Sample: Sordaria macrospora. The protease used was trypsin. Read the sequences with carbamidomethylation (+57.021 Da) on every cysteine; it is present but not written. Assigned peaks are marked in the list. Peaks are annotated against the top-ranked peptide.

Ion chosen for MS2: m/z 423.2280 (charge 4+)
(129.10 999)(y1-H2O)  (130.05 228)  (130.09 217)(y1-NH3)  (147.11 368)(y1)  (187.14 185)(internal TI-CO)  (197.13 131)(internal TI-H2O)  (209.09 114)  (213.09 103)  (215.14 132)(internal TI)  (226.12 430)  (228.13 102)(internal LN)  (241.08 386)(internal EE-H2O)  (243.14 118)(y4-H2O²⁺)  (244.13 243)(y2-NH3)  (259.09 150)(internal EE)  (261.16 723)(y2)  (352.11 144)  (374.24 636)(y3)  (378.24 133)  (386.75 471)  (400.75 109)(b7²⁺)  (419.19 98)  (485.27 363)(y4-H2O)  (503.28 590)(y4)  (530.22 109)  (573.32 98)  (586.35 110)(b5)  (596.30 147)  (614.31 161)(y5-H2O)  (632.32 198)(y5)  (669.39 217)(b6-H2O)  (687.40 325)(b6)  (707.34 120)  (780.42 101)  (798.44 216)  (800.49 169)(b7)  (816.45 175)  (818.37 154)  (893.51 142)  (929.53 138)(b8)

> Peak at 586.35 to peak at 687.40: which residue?
Gap of 101.05 observed, consistent with residue mass 101.05 for threonine (T).

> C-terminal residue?
K = lysine.

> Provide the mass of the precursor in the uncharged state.
1688.883 Da, from (m/z − 1.00728) × 4.

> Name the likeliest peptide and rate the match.
KVKETTIEEEELNK [0.99]

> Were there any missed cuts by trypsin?
After K1 and K3; 2 in total.

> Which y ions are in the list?
y1, y2, y3, y4 and y5.

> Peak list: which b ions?
b5, b6, b7 and b8.

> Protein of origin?
Histidine kinase/HSP90-like ATPase domain-containing protein (SMACR_04445, A0A8S8ZWW4), residues 258 to 271.